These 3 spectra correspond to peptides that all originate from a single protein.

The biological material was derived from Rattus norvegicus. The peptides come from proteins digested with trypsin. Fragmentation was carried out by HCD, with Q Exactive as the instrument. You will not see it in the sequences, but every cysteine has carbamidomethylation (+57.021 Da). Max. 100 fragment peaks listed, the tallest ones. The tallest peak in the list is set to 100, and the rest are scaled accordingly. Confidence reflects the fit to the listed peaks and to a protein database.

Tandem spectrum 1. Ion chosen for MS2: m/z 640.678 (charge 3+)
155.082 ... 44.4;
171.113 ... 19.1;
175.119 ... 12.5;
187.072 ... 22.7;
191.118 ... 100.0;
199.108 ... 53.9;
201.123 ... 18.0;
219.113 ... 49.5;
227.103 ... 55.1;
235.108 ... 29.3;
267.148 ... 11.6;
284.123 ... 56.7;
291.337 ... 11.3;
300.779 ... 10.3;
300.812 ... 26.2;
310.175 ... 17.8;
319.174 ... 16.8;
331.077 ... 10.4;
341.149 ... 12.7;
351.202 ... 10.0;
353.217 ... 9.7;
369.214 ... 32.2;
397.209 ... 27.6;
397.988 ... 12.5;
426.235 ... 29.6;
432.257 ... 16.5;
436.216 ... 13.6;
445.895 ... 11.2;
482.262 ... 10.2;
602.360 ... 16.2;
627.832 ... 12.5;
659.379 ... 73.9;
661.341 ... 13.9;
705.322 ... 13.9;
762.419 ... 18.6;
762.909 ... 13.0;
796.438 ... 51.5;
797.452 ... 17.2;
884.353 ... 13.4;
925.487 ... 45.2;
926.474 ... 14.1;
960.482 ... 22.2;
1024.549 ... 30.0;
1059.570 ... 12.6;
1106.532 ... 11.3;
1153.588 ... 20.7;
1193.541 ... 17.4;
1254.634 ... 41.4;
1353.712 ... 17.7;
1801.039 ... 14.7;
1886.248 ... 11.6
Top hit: IGPEGLVTEVEHGGILGSR
Confidence: confident
Peak labels:
mz,ion
659.379,y7
284.123,int(GPE)
796.438,y8
925.487,y9
1254.634,y12
369.214,a4
1024.549,y10
397.209,b4
1153.588,y11
171.113,b2
762.419,y15 2+
1353.712,y13
319.174,y3
432.257,y4
602.360,y6
436.216,b5-H2O
175.119,y1
627.832,y12 2+

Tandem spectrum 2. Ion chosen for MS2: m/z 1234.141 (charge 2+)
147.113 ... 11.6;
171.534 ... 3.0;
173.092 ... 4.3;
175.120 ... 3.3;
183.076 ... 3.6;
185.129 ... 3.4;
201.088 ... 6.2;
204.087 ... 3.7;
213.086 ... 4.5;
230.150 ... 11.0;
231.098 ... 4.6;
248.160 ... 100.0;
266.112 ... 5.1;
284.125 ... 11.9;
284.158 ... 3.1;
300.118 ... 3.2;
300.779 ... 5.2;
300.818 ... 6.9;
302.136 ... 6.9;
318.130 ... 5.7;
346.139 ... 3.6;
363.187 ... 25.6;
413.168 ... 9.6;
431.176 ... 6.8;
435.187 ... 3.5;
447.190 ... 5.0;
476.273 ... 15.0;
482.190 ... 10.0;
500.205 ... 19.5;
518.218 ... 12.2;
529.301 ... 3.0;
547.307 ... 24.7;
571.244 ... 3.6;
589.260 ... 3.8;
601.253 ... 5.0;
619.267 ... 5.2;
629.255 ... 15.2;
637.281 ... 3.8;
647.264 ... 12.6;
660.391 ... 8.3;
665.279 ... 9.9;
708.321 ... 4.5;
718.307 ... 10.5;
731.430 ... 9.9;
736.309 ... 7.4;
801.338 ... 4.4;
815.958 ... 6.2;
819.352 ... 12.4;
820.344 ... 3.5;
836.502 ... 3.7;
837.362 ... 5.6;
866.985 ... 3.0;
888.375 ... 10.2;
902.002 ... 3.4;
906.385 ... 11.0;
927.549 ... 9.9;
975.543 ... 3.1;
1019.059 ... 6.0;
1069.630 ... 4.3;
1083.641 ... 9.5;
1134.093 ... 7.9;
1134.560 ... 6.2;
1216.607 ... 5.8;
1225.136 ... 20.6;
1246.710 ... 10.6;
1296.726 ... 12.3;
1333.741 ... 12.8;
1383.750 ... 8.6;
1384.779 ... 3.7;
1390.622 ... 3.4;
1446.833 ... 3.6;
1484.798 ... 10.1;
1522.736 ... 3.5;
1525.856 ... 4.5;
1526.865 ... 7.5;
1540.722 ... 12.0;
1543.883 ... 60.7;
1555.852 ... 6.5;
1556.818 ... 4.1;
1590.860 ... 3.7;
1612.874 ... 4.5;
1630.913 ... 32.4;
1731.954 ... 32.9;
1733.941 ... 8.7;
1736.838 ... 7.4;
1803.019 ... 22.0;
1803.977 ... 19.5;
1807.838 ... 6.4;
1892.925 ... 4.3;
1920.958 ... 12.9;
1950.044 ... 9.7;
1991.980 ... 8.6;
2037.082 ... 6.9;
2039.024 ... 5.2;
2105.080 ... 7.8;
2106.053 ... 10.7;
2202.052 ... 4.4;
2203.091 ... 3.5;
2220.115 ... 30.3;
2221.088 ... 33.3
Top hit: EATESFATSPLSYRPVAIALDTK
Confidence: confident
Peak labels:
mz,ion
248.160,y2
1543.883,y14
1731.954,y16
1630.913,y15
2220.115,b21
363.187,y3
547.307,y5
1803.019,y17
1225.136,p-H2O 2+
500.205,b5-H2O
476.273,y4
1920.958,b18
1333.741,y12
647.264,b6-H2O
819.352,b8-H2O
518.218,b5
1540.722,b14
284.125,b3-H2O
147.113,y1
906.385,b9-H2O
230.150,y2-H2O
1246.710,y11
718.307,b7-H2O
665.279,b6
731.430,y7
927.549,y9
1950.044,y18
413.168,b4-H2O
1083.641,y10
1991.980,b19
660.391,y6
1134.093,y21 2+
2105.080,b20
1526.865,y14-NH3
1736.838,b16
736.309,b7
302.136,b3
2037.082,y19
431.176,b4
201.088,b2
815.958,y15 2+
1019.059,y19 2+
318.130,int(TES)
837.362,b8
231.098,int(TE)
708.321,a7
1525.856,y14-H2O
1612.874,y15-H2O
213.086,int(TE-H2O)
173.092,a2
637.281,a6
183.076,b2-H2O
1446.833,y13
2203.091,b21-NH3
435.187,int(ESFA)
1522.736,b14-H2O
185.129,int(AI)
902.002,y17 2+
300.118,int(TES-H2O)
975.543,y18 2+
529.301,y5-H2O

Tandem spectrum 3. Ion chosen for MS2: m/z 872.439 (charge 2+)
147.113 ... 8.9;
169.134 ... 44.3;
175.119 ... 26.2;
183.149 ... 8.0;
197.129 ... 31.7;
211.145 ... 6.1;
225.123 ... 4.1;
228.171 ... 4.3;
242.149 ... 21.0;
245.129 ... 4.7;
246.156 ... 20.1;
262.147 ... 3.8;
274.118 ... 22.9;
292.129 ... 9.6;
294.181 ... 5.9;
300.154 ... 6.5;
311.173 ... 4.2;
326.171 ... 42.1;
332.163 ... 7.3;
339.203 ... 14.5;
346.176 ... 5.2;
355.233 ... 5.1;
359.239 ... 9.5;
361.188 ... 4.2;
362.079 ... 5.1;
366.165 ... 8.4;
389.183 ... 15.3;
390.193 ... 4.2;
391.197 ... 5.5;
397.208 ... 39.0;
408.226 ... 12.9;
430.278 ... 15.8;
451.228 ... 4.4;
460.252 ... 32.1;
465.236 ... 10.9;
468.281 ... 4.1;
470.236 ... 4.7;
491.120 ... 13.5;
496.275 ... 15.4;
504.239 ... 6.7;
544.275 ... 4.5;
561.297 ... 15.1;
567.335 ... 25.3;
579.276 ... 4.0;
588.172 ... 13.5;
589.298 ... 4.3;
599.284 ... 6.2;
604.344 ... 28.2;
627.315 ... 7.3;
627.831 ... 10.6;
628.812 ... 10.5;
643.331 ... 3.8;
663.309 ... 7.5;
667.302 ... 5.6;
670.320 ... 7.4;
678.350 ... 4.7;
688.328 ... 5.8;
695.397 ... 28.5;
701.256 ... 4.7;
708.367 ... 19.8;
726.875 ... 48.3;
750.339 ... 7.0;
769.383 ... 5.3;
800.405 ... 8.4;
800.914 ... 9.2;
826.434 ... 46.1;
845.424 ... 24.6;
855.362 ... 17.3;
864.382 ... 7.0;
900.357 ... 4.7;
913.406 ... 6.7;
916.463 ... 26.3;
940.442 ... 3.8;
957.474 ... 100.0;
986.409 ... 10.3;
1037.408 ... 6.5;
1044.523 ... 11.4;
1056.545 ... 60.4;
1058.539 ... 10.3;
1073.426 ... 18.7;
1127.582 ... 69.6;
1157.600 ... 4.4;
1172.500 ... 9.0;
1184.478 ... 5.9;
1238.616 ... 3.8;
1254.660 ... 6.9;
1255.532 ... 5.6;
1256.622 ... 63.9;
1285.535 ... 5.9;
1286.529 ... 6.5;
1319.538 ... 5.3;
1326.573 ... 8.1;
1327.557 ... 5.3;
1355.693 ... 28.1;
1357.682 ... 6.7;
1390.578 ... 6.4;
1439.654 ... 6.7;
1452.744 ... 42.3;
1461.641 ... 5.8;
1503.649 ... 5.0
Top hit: GSFPVEAVMMQHAIAR
Confidence: confident
Peak labels:
mz,ion
957.474,y8
1127.582,y10
1256.622,y11
1056.545,y9
726.875,y13 2+
826.434,y7
169.134,int(PV-CO)
1452.744,y13
326.171,int(PVE)
397.208,int(PVEA)
197.129,int(PV)
695.397,y6
1355.693,y12
175.119,y1
567.335,y5
274.118,b3-H2O
246.156,y2
430.278,y4
496.275,int(PVEAV)
389.183,b4
628.812,y11 2+
292.129,b3
359.239,y3
800.405,y14 2+
670.320,b7-H2O
332.163,int(SFP)
627.315,int(PVEAVM)
300.154,int(VEA)
599.284,b6-H2O
688.328,b7
769.383,b8-H2O
470.236,b5-H2O
245.129,int(FP)
678.350,y12 2+
361.188,a4
940.442,y8-NH3
1238.616,y11-H2O

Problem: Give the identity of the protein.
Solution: Pyruvate kinase PKLR (Pklr, P12928).

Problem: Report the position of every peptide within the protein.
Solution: EATESFATSPLSYRPVAIALDTK (136-158), IGPEGLVTEVEHGGILGSR (231-249), GSFPVEAVMMQHAIAR (411-426).

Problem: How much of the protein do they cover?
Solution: 58 of 574 residues; coverage 10%.